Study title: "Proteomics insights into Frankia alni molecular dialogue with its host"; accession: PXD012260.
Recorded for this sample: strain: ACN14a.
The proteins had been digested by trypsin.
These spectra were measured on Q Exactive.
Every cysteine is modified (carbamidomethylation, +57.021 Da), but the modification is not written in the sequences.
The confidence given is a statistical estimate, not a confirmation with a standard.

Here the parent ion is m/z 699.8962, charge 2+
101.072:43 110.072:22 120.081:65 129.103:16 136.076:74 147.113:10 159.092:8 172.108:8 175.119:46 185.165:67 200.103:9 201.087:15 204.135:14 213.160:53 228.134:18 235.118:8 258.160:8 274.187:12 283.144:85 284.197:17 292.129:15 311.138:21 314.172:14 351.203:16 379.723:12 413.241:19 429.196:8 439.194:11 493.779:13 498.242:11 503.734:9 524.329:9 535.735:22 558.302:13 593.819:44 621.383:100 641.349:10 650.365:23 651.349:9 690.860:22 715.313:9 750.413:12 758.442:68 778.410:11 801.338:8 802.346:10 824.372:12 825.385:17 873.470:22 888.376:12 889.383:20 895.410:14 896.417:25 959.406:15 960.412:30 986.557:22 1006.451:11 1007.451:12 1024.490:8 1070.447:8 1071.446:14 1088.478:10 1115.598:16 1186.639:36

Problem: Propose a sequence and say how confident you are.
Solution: VLAELDHPHIVR - 0.99

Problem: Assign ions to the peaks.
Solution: 110.07 [immonium H]; 175.12 [y1]; 185.17 [a2]; 201.09 [internal AE]; 213.16 [b2]; 235.12 [internal HP]; 274.19 [y2]; 284.20 [b3]; 314.17 [internal LAE]; 379.72 [y6 2+]; 413.24 [b4]; 429.20 [internal AELD]; 493.78 [y8 2+]; 524.33 [y4]; 558.30 [y9 2+]; 593.82 [y10 2+]; 621.38 [y5]; 641.35 [b6]; 650.37 [y11 2+]; 750.41 [a7]; 758.44 [y6]; 778.41 [b7]; 873.47 [y7]; 986.56 [y8]; 1115.60 [y9]; 1186.64 [y10]
Probably mixed in: FYQASSSEM[+15.9949]FGK/2 at m/z 699.30, with 147.11 [y1]; 204.14 [y2]; 311.14 [b2]; 351.20 [y3]; 439.19 [b3]; 498.24 [y4]; 888.38 [y8]